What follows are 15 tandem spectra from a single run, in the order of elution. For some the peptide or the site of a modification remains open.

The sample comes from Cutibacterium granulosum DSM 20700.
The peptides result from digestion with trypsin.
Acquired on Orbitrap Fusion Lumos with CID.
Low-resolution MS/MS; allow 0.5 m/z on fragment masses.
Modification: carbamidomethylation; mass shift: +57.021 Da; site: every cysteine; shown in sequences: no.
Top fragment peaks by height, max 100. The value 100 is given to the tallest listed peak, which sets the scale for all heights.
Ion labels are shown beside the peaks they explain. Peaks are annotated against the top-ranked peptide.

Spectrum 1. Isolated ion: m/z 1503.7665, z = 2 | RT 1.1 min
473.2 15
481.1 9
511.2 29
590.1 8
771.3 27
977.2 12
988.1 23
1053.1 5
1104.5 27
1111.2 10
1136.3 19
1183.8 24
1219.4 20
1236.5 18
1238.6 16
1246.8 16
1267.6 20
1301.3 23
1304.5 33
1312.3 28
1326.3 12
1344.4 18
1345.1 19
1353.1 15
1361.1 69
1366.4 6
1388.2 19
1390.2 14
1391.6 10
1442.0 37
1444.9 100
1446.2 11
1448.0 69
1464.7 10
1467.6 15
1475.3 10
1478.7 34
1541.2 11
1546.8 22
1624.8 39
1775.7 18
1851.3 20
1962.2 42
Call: no peptide assigned

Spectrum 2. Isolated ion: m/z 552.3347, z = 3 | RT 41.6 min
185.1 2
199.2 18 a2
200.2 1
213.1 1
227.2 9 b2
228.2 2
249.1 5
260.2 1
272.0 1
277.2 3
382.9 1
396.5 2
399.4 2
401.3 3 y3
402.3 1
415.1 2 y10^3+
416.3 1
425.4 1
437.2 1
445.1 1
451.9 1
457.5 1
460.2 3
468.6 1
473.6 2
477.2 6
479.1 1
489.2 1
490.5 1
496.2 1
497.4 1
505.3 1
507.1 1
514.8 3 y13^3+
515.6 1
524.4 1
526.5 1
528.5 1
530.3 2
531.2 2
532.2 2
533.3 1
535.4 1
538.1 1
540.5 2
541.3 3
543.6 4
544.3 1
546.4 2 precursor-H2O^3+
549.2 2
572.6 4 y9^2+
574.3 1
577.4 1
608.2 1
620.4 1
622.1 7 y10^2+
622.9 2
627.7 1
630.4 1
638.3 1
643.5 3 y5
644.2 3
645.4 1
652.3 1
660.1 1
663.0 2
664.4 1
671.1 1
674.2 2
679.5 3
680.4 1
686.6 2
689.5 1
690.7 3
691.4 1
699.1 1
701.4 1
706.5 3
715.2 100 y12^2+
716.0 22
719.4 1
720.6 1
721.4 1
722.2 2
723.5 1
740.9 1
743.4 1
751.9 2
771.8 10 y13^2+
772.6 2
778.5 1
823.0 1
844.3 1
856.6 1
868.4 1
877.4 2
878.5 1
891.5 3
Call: IIGEVTKDRLELLR - probable, 95%
Elemental formula: C73H131N21O22

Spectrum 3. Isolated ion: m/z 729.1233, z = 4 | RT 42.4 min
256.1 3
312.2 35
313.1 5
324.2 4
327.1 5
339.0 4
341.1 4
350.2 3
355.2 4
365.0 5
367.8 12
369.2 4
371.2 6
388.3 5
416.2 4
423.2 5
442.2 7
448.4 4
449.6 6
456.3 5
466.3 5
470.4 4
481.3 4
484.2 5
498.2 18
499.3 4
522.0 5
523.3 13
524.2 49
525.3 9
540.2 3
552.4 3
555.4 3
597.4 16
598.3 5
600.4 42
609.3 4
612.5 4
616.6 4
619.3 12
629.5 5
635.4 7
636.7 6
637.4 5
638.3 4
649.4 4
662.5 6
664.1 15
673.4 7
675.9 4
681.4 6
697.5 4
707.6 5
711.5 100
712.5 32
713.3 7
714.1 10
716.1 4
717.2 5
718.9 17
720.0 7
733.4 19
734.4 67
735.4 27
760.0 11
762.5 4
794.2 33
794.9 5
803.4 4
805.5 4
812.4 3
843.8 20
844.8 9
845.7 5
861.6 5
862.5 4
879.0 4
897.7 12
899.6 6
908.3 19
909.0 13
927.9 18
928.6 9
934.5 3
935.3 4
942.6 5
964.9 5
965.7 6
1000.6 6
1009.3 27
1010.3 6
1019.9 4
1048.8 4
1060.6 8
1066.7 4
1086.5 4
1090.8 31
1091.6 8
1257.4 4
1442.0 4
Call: no reliable match

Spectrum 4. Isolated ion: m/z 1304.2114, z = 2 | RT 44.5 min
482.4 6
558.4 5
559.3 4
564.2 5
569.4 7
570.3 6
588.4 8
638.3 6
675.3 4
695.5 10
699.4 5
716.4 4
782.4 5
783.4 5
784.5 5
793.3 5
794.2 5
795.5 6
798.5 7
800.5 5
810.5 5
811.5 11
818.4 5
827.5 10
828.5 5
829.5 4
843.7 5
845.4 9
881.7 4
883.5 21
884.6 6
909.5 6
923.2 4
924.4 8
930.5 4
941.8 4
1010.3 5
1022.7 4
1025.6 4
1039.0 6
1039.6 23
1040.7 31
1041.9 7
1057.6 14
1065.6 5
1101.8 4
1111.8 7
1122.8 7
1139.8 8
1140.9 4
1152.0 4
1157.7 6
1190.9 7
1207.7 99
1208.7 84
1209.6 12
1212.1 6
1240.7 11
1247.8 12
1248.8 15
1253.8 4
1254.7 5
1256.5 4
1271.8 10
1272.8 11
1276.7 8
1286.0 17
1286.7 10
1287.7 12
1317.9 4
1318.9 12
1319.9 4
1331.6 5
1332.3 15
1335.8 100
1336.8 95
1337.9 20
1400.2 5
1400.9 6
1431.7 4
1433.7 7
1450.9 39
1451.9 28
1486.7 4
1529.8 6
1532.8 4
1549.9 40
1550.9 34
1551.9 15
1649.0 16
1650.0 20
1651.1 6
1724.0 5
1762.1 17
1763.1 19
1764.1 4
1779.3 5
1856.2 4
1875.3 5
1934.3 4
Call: unidentified

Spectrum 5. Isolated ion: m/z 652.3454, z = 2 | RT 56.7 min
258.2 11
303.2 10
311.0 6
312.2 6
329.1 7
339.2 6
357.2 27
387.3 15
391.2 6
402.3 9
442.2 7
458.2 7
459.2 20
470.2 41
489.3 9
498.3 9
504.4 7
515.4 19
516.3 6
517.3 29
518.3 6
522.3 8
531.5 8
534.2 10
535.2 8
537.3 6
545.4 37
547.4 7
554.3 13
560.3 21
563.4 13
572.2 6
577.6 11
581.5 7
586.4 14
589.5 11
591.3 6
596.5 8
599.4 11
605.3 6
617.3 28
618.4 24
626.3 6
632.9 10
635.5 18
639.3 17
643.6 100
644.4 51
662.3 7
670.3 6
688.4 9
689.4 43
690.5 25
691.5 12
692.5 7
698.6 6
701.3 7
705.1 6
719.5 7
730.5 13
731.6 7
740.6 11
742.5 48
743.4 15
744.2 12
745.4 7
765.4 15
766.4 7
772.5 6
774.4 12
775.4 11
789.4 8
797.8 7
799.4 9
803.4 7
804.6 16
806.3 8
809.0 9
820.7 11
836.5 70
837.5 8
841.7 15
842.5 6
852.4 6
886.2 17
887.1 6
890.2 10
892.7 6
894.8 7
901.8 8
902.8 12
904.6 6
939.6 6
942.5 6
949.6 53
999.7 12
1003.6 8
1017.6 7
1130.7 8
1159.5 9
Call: no reliable match

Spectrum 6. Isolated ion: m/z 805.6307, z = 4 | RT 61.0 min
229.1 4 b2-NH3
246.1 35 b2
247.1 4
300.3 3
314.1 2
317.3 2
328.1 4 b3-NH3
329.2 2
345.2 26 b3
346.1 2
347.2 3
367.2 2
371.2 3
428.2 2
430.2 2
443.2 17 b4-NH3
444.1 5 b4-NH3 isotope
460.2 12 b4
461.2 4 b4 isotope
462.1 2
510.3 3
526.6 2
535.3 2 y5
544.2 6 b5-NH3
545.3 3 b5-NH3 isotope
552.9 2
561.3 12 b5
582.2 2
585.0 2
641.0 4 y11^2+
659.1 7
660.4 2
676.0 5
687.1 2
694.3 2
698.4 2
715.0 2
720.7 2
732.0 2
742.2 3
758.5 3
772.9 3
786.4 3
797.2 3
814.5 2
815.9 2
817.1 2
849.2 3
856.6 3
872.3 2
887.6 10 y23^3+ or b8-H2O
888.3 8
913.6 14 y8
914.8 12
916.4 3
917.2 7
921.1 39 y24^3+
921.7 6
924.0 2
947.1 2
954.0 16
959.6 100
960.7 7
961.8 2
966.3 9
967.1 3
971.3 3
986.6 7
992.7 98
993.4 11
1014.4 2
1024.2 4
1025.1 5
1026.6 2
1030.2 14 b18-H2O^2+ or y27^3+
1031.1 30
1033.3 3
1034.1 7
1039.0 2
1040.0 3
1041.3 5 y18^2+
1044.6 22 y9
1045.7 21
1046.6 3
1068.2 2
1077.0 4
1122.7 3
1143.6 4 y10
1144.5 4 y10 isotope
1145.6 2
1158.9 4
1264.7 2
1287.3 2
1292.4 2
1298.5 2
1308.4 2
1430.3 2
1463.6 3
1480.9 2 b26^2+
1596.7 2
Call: MNVDTDTQYAFSRPVVDHVMTNYSGMLK - confident, 99%
Elemental formula: C139H215N37O45S3

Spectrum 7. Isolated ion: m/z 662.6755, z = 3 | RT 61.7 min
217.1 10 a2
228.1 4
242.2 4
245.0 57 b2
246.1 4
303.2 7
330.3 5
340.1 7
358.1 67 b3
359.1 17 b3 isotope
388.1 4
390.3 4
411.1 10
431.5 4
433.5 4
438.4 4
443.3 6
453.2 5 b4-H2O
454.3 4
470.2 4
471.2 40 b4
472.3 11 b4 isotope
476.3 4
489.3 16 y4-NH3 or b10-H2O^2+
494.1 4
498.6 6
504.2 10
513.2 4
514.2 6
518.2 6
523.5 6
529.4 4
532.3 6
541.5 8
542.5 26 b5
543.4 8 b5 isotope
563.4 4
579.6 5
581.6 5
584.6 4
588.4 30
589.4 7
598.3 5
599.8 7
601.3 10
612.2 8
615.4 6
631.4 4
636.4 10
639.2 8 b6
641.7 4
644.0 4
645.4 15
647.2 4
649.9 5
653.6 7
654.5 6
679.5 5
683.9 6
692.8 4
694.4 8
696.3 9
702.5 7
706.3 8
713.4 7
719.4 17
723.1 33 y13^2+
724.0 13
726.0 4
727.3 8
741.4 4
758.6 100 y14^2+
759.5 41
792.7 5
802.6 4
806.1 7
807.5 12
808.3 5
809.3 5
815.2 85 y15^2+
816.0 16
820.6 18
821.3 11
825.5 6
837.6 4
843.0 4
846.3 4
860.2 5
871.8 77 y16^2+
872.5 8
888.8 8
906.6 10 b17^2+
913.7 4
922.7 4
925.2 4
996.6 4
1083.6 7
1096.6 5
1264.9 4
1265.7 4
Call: DELLAPLVSGMEQPPHPR - probable, 85%; or another sequence or form - unlikely, 15%
Elemental formula: C87H140N24O27S

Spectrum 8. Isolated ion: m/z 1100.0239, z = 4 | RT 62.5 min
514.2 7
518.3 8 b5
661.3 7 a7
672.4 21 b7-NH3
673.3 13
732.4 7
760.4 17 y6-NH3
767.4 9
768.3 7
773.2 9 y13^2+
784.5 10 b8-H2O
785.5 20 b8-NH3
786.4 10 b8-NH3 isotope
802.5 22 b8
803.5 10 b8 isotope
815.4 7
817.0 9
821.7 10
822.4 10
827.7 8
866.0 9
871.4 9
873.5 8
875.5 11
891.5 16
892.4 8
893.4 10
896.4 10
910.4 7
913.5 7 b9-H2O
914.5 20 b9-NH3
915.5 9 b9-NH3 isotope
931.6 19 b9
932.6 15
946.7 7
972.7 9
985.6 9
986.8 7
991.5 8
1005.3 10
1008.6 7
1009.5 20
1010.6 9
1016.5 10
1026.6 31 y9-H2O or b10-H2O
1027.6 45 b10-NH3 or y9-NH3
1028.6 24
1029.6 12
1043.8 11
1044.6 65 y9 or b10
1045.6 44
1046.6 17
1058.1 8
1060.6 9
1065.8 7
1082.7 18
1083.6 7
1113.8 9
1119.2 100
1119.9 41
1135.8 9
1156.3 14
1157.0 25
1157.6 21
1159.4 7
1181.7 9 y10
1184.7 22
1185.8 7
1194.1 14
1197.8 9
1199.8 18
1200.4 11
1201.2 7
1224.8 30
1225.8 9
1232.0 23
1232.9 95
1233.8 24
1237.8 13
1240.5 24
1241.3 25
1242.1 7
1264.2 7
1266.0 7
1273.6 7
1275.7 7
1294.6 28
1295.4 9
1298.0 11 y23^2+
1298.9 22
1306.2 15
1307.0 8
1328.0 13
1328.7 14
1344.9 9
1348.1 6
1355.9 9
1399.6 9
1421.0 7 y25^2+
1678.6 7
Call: TTDVTGNIELPEGTEM(+15.99)VMPGDNTTM(+15.99)SVHLIHPVAMEEQLK - possible, 45%; or TTDVTGNIELPEGTEMVM(+15.99)PGDNTTM(+15.99)SVHLIHPVAMEEQLK - unlikely, 30%; or TTDVTGNIELPEGTEM(+15.99)VMPGDNTTMSVHLIHPVAM(+15.99)EEQLK - unlikely, 5%; or another sequence or form - unlikely, 20%
Localization is not certain.

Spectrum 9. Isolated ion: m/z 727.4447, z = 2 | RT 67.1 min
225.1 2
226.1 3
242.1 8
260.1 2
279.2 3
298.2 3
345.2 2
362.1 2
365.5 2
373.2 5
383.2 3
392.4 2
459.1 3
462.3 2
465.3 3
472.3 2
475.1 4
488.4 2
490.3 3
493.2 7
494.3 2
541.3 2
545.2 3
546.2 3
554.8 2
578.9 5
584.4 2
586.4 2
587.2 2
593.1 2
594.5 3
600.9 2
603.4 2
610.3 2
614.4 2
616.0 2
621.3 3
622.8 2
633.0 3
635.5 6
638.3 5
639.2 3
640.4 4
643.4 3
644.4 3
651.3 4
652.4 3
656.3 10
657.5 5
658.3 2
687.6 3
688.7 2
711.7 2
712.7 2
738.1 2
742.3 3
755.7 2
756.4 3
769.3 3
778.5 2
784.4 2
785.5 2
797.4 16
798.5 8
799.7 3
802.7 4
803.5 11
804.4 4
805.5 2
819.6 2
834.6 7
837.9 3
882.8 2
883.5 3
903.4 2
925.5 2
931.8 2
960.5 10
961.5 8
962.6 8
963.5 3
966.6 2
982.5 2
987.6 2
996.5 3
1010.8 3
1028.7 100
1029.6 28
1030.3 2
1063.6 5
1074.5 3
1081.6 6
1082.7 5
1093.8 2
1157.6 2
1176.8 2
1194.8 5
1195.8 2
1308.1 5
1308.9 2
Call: unassigned

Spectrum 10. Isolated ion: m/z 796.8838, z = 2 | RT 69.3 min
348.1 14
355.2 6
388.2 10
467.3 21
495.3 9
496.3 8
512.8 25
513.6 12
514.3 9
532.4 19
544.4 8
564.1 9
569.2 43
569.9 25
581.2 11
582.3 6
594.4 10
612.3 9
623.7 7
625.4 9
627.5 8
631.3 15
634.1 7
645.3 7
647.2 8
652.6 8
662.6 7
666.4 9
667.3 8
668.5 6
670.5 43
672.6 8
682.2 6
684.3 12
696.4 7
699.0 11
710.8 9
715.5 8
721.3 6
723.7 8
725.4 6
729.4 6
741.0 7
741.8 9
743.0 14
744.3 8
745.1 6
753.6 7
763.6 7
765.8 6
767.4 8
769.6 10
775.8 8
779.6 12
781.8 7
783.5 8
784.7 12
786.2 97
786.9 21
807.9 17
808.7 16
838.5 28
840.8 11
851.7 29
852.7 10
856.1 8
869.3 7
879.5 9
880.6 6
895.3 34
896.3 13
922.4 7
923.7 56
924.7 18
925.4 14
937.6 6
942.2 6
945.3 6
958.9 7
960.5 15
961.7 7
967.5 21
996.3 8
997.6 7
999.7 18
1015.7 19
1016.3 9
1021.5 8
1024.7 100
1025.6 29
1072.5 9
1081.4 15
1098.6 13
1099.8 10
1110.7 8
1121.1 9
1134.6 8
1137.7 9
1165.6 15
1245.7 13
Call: not identified

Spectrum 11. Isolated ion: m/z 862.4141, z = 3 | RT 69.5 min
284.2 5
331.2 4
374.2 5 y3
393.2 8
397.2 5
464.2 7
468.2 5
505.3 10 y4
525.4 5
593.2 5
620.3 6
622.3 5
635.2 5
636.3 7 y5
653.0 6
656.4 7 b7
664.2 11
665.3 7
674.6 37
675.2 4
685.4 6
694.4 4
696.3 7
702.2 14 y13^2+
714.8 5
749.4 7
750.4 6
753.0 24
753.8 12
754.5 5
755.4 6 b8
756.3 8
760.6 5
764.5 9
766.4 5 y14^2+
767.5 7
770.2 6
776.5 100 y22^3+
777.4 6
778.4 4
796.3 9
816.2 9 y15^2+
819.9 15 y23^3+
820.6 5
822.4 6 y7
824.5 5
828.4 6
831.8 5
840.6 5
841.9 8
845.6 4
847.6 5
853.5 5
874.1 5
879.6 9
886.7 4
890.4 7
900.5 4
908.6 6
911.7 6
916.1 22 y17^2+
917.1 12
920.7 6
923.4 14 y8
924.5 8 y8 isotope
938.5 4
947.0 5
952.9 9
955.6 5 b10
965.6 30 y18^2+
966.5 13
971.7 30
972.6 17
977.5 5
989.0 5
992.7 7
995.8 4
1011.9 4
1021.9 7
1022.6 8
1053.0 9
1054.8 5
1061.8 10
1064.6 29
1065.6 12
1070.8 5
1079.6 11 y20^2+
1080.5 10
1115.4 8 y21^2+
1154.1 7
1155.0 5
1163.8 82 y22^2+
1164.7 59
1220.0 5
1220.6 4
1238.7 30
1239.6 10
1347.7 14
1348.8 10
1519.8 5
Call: AGMPADLVSLVEGGHEVTGEMMQAR - confident, 99%
Elemental formula: C107H177N31O37S3

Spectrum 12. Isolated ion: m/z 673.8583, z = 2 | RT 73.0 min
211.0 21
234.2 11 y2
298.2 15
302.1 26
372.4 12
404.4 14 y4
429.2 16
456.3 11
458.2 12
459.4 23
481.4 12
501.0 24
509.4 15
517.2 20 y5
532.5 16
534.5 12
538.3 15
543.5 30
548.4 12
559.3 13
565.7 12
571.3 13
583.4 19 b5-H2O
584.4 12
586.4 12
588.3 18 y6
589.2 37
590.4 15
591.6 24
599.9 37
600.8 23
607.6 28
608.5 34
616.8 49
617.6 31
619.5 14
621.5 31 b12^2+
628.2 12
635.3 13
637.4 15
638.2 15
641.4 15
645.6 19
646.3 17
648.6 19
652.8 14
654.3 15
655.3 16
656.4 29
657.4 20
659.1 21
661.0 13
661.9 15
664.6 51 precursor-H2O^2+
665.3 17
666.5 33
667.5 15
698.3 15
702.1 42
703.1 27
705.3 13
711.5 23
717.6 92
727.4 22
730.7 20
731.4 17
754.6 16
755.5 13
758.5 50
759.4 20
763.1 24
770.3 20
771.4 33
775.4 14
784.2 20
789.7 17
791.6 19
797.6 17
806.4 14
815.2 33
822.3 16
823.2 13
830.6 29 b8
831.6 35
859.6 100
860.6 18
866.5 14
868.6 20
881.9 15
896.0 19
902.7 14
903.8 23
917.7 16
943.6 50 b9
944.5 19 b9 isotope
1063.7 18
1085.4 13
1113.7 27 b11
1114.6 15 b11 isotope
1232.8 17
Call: LRAEMSAALGLQS - possible, 60%; or another sequence or form - possible, 40%

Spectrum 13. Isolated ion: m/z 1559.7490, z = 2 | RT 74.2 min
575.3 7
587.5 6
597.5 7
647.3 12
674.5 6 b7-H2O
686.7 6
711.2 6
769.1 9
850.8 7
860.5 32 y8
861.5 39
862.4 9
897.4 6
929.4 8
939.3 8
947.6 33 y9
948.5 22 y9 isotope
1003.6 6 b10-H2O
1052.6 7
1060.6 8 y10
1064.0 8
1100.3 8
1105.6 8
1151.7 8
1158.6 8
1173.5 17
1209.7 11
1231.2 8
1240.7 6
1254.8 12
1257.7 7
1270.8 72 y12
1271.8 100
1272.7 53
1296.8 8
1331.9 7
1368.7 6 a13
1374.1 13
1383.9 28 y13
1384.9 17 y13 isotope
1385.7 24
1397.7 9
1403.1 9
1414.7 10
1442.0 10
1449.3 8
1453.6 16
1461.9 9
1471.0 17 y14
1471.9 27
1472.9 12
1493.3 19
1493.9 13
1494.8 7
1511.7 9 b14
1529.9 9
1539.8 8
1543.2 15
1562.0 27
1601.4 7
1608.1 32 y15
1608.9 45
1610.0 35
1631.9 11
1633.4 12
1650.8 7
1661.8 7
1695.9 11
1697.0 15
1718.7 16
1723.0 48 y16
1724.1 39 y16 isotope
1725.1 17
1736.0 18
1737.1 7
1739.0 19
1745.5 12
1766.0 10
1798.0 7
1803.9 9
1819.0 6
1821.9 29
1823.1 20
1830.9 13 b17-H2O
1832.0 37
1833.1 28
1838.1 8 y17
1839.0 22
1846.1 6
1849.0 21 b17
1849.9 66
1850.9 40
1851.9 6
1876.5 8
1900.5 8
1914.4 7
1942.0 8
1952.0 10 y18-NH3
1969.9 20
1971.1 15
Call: GVTSIAYETVEMDDHSLPLLSPMSEIAGR - probable, 90%
Elemental formula: C134H216N34O47S2

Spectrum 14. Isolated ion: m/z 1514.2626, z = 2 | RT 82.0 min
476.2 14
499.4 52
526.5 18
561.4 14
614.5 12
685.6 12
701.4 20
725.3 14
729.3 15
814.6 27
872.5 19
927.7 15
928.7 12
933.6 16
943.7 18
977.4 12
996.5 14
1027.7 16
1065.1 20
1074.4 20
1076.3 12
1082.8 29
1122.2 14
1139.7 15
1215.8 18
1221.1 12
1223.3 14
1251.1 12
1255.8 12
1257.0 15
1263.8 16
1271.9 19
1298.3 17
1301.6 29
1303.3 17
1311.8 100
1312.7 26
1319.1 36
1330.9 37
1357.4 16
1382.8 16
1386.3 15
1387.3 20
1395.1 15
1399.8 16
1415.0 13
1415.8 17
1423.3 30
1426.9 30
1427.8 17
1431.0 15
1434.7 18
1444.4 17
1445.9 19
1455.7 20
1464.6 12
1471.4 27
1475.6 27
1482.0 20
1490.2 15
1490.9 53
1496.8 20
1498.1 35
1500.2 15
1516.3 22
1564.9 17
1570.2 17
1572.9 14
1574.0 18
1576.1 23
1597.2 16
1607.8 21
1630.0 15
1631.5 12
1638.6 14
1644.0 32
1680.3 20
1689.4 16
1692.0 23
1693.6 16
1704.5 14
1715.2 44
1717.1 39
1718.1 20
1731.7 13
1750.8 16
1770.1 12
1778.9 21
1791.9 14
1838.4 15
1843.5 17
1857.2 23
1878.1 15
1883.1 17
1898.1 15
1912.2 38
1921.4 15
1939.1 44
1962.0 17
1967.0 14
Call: no reliable match

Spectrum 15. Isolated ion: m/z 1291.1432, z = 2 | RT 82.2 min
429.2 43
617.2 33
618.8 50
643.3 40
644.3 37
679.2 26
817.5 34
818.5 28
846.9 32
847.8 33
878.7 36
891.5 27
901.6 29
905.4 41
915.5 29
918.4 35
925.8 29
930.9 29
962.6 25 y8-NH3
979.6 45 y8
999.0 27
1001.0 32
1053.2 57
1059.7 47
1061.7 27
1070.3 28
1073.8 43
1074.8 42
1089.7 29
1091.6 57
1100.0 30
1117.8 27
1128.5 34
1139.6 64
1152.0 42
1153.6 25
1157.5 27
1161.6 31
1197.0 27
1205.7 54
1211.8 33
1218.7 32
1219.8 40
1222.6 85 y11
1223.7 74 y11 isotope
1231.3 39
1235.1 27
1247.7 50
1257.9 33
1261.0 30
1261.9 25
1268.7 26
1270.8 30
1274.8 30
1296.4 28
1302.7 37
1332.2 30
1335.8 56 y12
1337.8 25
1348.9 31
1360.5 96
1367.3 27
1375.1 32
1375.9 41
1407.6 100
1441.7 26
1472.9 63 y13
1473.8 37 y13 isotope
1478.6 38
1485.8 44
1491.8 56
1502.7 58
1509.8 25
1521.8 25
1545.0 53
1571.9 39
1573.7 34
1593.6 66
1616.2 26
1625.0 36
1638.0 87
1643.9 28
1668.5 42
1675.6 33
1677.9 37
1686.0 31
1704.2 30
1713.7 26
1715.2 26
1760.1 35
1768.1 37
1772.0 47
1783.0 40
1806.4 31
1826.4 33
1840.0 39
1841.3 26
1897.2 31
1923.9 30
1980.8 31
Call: GSAFDGAFNELHIAATTQAIVEYR - likely, 70%; or another sequence or form - unlikely, 30%